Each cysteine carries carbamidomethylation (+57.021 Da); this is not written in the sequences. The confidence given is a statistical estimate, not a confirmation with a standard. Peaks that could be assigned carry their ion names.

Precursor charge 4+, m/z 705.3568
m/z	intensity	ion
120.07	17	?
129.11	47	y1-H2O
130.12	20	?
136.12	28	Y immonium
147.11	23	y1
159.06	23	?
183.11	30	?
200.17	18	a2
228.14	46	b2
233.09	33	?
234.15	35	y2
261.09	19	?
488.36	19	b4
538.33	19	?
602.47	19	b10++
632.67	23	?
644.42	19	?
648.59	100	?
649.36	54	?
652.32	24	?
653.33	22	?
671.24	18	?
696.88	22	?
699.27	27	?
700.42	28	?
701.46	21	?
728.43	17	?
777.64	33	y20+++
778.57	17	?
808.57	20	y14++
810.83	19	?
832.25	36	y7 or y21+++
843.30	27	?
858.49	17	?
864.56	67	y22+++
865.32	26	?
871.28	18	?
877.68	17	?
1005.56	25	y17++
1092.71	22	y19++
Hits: {"INPYM[Oxidation]SSPCHVEVILTEKEELVSK": "90%"}
Molecular formula: C123H200N30O41S2
Precursor error: +1.9 ppm
Explained intensity: 39%
Backbone bonds with an ion: 7 of 23
Source protein: Large ribosomal subunit protein uL22 (RpL17, Q9W3W8)
Taxon: Drosophila melanogaster
Neutral mass: 2817.398 Da
Residues the ladder does not order: I1-N2, P3-Y4, P8-H10, V11-V22

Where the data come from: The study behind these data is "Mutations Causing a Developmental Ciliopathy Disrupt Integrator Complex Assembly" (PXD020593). The study's record names Drosophila melanogaster and Homo sapiens. Recorded for this sample: strain: S2. The enzyme used for digestion was trypsin. The mass spectrometer used for acquisition was Orbitrap Fusion. Fragment masses are of low resolution, good to about 0.5 m/z.